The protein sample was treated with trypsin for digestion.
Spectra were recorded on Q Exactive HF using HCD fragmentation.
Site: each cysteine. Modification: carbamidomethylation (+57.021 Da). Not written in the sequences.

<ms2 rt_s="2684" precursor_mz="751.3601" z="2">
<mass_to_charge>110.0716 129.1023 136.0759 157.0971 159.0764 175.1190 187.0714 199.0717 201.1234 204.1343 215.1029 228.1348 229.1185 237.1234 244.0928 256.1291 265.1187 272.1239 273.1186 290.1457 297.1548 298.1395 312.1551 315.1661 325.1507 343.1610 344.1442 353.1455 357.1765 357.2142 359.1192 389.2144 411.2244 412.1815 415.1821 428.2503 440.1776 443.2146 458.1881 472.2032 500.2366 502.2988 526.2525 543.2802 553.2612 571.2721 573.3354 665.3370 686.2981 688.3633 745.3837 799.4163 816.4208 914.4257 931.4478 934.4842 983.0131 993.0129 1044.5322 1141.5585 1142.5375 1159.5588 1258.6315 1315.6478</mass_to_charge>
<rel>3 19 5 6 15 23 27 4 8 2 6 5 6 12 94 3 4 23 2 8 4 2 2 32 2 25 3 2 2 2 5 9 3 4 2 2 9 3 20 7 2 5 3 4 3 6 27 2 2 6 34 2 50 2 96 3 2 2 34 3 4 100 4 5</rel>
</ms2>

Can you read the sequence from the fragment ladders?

Converting the precursor at m/z 751.3601 (2+) to neutral mass gives 1500.706 Da.

Starting from water plus a proton (19.018), the y series reads from the C-terminus:
y1 175.1190: +156.1012 = R
y2 290.1457: +115.0267 = D
y3 389.2144: +99.0687 = V
y4 502.2988: +113.0844 = L/I
y5 573.3354: +71.0366 = A
y6 688.3633: +115.0279 = D
y7 745.3837: +57.0204 = G
y8 816.4208: +71.0371 = A
y9 931.4478: +115.0270 = D
y10 1044.5322: +113.0844 = L/I
y11 1159.5588: +115.0266 = D
y12 1258.6315: +99.0727 = V
y13 1315.6478: +57.0163 = G
Gap between the last y ion and the whole peptide (MH+): 186.07 = a gap that may be W, or A + D, or E + G (this step gives no order)

b series (read from the N-terminus; start 1.007, a proton):
b 187.0714: +186.0641 = a gap that may be W, or A + D, or E + G (this step gives no order)
b 244.0928: +57.0214 = G
b 343.1610: +99.0682 = V
b 458.1881: +115.0271 = D
b 571.2721: +113.0840 = L/I
b 686.2981: +115.0260 = D

These steps get as far as <gap 186.0641>GVDLDAGDALVDR, leaving the gaps open. Any L could be I.

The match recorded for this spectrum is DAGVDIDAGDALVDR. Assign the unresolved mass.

186.0641 = DA (calculated 186.064)
The peptide's calculated mass is 1500.706 Da.

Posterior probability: 0.99
Labelled peaks: [(129.1023, "internal GV-CO"), (157.0971, "internal GV"), (159.0764, "a2+"), (175.1190, "y1+"), (187.0714, "b2+"), (201.1234, "internal DI-CO"), (215.1029, "internal VD"), (228.1348, "internal AGV"), (229.1185, "internal DI"), (244.0928, "b3+"), (272.1239, "internal GVD"), (273.1186, "y2-NH3+"), (290.1457, "y2+"), (315.1661, "a4+"), (325.1507, "b4-H2O+"), (343.1610, "b4+"), (344.1442, "internal DID"), (357.1765, "internal IDAG"), (359.1192, "internal DAGD"), (389.2144, "y3+"), (415.1821, "internal DIDA"), (440.1776, "b5-H2O+"), (443.2146, "internal VDID"), (458.1881, "b5+"), (502.2988, "y4+"), (543.2802, "a6+"), (553.2612, "b6-H2O+"), (571.2721, "b6+"), (573.3354, "y5+"), (686.2981, "b7+"), (688.3633, "y6+"), (745.3837, "y7+"), (816.4208, "y8+"), (914.4257, "y9-NH3+"), (931.4478, "y9+"), (1044.5322, "y10+"), (1141.5585, "y11-H2O+"), (1142.5375, "y11-NH3+"), (1159.5588, "y11+"), (1258.6315, "y12+"), (1315.6478, "y13+")]